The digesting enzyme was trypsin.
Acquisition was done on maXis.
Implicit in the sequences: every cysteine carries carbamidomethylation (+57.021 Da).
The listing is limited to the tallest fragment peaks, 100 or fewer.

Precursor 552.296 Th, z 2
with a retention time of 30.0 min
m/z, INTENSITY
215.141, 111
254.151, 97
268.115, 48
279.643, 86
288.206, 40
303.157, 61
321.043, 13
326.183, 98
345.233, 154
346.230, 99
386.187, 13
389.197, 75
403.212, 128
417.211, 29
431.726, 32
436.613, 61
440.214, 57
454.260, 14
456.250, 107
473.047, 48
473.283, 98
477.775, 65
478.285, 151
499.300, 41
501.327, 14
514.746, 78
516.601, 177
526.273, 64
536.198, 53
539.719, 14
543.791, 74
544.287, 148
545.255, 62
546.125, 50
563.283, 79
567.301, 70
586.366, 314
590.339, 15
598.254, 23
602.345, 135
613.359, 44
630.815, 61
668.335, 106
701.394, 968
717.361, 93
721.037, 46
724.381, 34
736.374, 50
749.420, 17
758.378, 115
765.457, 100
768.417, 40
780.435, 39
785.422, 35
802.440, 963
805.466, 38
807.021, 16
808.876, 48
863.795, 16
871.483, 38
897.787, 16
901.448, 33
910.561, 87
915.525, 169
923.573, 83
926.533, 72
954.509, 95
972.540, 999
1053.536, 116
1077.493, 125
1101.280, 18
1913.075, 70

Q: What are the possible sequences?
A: MGITDLQGLR
ID confidence: 99%

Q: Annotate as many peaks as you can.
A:
| m/z | ion |
|---|---|
| 215.141 | internal IT |
| 288.206 | y2 |
| 473.283 | y4 |
| 477.775 | y9-H2O 2+ |
| 586.366 | y5 |
| 701.394 | y6 |
| 785.422 | y7-NH3 |
| 802.440 | y7 |
| 915.525 | y8 |
| 972.540 | y9 |

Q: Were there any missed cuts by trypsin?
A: Missed cleavages: none.

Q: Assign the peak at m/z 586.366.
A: The ion y5 gives the peak at m/z 586.366; it corresponds to the last 5 residues (LQGLR), charge 1+.

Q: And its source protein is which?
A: Complement C4-A (C4A, P0C0L4), residues 328 to 337 (not unique: other genes encoding it, 1).

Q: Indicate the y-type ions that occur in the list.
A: y2, y4, y5, y6, y7, y8 and y9.